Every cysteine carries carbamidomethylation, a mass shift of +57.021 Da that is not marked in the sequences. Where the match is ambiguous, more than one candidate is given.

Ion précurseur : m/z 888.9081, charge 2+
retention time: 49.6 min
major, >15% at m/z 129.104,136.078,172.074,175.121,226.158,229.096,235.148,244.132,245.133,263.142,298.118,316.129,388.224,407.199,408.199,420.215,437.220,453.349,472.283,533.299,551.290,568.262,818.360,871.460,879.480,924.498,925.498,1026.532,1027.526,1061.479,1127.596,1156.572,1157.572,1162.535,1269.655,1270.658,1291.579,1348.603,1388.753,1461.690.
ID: NGGSLGETGSVSYMFDR
How sure: 0.99
Mods: none; Calculated mass: 1775.7785 Da; Explained intensity: 43%; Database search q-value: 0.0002; Observed mass: 1775.802 Da; Residues the ladder does not order: N1-G2, G9-V11, S12-Y13, F15-D16
Peak annotations: 175.12 = y1, 437.22 = y3, 568.26 = y4, 818.36 = y6, 1061.48 = y9, 1162.54 = y10, 1291.58 = y11, 1348.60 = y12, 1461.69 = y13, 172.07 = b2, 229.10 = b3, 316.13 = b4, 298.12 = b4-18, 244.13 = internal GSV, 136.08 = imm(Y)

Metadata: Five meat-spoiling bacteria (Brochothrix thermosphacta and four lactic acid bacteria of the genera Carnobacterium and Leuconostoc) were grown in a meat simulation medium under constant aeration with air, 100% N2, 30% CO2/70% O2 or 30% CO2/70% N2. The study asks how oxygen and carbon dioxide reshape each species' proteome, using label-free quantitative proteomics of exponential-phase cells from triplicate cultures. Recorded for this sample: material: bacterial cells; medium: meat simulation medium; time: exponential growth phase. Cleaved with trypsin. These are HCD spectra acquired on Q Exactive HF-X.